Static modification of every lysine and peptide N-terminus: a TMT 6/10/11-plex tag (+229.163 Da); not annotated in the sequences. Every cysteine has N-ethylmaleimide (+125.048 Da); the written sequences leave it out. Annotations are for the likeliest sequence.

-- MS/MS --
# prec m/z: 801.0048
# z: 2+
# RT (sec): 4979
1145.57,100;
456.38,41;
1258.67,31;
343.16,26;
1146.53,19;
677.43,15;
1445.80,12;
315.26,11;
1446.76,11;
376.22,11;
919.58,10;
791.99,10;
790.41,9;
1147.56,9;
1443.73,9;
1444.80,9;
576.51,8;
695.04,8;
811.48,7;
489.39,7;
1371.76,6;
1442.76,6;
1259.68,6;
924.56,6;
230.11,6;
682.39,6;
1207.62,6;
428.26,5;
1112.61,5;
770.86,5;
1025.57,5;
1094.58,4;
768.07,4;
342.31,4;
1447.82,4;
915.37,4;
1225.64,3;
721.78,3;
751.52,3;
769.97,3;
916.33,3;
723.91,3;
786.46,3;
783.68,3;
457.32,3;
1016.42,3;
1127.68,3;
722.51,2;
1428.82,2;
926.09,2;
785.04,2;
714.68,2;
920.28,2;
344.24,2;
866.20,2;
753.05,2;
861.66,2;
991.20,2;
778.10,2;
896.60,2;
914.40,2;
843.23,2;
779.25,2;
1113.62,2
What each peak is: 376.22 = y1; 489.39 = y2; 576.51 = y3; 677.43 = y4; 790.41 = y5; 919.58 = y6; 1145.57 = y8; 1258.67 = y9; 343.16 = b1; 456.38 = b2; 682.39 = b4; 811.48 = b5; 924.56 = b6; 1025.57 = b7; 1112.61 = b8; 1225.64 = b9; 1127.68 = y8-H2O; 1094.58 = b8-H2O; 1207.62 = b9-H2O; 315.26 = a1; 428.26 = a2; 896.60 = a6; 791.99 = precursor-H2O^2; 457.32 = b2 isotope; 1113.62 = b8 isotope; 1146.53 = y8 isotope; 1259.68 = y9 isotope
Possible sequences:
1. ILPEEITSLK: 99%
PTMs: only the fixed ones; Theoretical neutral mass: 1599.9853 Da; Cleavages seen: 8 of 9; Protein: Leucine-rich repeat-containing protein 40 (Lrrc40, Q9CRC8); Residues: 142-151; Taxon: Mus musculus; Precursor neutral mass: 1599.995 Da; Stretches of unproven order: P3-E4

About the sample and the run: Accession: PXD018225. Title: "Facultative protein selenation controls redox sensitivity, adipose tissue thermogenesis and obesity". Sample from Mus musculus. Protein cleavage by trypsin. The fragmentation method was CID, and the measurements were made on LTQ Orbitrap Velos. Fragments were measured at unit resolution, so match them within 0.5 m/z.